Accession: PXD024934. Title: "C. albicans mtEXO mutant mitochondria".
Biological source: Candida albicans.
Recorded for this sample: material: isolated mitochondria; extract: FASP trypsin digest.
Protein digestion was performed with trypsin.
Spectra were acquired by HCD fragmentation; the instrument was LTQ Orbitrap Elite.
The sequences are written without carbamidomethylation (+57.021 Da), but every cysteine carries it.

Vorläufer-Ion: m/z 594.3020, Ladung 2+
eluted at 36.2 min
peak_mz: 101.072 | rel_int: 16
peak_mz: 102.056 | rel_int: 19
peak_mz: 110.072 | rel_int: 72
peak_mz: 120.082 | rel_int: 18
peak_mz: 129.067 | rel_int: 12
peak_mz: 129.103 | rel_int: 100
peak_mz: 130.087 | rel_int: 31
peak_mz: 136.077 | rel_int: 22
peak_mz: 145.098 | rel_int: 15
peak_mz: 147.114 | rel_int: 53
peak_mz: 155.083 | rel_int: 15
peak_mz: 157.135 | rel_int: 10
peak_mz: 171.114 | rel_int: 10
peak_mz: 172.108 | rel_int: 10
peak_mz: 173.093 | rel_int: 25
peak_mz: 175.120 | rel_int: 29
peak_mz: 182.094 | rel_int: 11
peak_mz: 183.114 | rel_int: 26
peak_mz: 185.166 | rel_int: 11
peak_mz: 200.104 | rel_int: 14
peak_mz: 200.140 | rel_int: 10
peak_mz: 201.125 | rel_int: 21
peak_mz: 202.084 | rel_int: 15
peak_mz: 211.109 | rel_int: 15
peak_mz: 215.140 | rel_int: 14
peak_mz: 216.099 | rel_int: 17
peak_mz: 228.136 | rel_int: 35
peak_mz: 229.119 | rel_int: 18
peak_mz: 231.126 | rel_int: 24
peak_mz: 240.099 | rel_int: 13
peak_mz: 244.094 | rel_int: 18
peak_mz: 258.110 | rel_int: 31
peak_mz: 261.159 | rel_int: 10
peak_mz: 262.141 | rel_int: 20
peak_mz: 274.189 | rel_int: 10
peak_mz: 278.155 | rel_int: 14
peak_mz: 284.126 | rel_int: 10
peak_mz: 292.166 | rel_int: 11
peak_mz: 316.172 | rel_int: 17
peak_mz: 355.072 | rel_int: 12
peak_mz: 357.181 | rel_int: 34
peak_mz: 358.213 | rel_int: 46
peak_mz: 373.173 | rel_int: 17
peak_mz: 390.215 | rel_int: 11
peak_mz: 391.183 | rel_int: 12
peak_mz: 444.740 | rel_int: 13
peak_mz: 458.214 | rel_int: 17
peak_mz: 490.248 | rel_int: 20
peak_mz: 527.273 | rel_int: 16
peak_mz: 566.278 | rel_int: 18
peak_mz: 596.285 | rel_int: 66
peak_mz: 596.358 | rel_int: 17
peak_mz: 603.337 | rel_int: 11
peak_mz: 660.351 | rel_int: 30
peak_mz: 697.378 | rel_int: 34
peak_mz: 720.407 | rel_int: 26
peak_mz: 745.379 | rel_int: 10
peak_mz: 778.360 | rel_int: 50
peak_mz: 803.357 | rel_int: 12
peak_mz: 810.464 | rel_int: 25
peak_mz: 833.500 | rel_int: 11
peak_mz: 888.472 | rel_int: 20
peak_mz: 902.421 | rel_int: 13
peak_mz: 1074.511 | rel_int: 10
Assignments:
imm Q	101.072
imm E	102.056
y1-H2O	129.103
y1-NH3	130.087
y1	147.114
a2	201.125
b2-H2O	211.109
b2	229.119
y2	262.141
y3-H2O	373.173
y3	391.183
y4	490.248
y5	603.337
y9	1074.511
Candidate: LDNNQLVEDK (confidence 0.99)
PTMs: none
Formula: C49H82N14O20
Mass error: +5.4 ppm
Share of listed intensity explained: 26%
Cleavages seen: 7 of 9
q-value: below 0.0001
Protein match: Rpl7p (RPL7, Q59V85)
Precursor neutral mass: 1186.589 Da
Stretches of unproven order: N3-Q5